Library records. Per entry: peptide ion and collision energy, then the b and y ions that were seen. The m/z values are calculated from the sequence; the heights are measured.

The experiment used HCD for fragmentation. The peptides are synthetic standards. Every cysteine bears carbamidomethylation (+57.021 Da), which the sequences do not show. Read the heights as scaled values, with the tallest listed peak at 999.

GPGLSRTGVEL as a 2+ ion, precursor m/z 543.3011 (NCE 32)
132.102 240 (y1)
155.081 310 (b2)
212.103 400 (b3)
261.145 90 (y2)
325.187 100 (b4)
335.188 20 (b7 2+)
363.698 20 (b8 2+)
412.219 20 (b5)
413.233 80 (b9 2+)
477.754 220 (b10 2+)
514.790 280 (y10 2+)
518.282 20 (y5)
568.320 100 (b6)
669.368 50 (b7)
674.383 110 (y6)
726.389 130 (b8)
761.415 999 (y7)
825.458 639 (b9)
874.499 190 (y8)
931.521 929 (y9)
954.500 360 (b10)

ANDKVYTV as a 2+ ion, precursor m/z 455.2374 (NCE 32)
118.086 999 (y1)
186.087 290 (b2)
219.134 809 (y2)
301.114 130 (b3)
346.174 30 (b6 2+)
382.197 50 (y3)
396.698 20 (b7 2+)
429.209 170 (b4)
528.278 490 (b5)
609.361 90 (y5)
691.341 470 (b6)
724.388 200 (y6)
792.389 160 (b7)
838.430 60 (y7)

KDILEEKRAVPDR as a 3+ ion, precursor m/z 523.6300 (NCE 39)
175.119 729 (y1)
244.129 80 (b2)
357.213 70 (b3)
387.199 150 (y3)
421.254 400 (y7 2+)
485.775 140 (y8 2+)
486.267 100 (y4)
550.296 190 (y9 2+)
557.304 110 (y5)
606.838 430 (y10 2+)
663.380 599 (y11 2+)
697.886 10 (b12 2+)
720.894 999 (y12 2+)